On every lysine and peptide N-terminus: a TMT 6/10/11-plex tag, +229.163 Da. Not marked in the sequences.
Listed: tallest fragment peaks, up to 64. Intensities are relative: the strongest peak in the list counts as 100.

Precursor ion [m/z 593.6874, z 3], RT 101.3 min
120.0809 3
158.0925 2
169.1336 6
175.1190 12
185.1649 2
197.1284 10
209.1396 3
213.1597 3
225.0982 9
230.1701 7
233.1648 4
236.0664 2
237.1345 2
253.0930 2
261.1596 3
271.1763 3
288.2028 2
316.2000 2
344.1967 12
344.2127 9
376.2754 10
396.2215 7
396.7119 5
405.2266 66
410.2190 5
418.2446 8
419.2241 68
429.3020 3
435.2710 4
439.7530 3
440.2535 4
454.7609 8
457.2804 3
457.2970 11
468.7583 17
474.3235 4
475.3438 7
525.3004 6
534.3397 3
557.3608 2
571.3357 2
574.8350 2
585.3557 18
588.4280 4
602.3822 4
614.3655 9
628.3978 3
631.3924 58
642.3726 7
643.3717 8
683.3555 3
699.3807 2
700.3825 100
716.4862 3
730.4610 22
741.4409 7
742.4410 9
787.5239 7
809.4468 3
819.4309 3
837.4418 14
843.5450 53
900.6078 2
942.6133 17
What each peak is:
120.0809: imm F
158.0925: y1-NH3+
169.1336: int VP-CO
175.1190: y1+
185.1649: int VL-CO
197.1284: int VP
209.1396: int HV-CO
213.1597: int VL
225.0982: int DH-CO
230.1701: cleaved tag
233.1648: int FL-CO
237.1345: int HV
253.0930: int DH
261.1596: int FL
271.1763: y2-NH3+
288.2028: y2+
316.2000: y5++
344.1967: int PVF
344.2127: b1+
410.2190: b5-H2O++
418.2446: y3-NH3+
419.2241: b5++
429.3020: a2+
435.2710: y3+
457.2804: int PVFL
457.2970: b2+
468.7583: b6++
525.3004: b7++
534.3397: y4+
557.3608: a3+
574.8350: b8++
585.3557: b3+
614.3655: y5-NH3+
631.3924: y5+
683.3555: b4-NH3+
700.3825: b4+
730.4610: y6+
809.4468: a5+
819.4309: b5-H2O+
837.4418: b5+
843.5450: y7+
942.6133: y8+
Rank 1: NLQDHVLVPVFLR
Certainty: high
PTMs: only the fixed ones; Molecular formula: C80[13C]4H136N21[15N]O20; Explained intensity: 75%; Backbone bonds with an ion: 12 of 12; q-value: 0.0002; Neutral mass: 1778.040 Da

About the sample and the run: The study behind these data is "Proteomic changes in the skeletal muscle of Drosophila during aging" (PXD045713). Taxon: Drosophila melanogaster. Sample details: run type: fraction series; strain: w1118; material: thorax (skeletal muscle), male; mixed conditions: age 1 week and 8 weeks; fraction: 8. Proteins were digested with trypsin. Tandem mass spectra were obtained on Orbitrap Fusion by means of HCD fragmentation.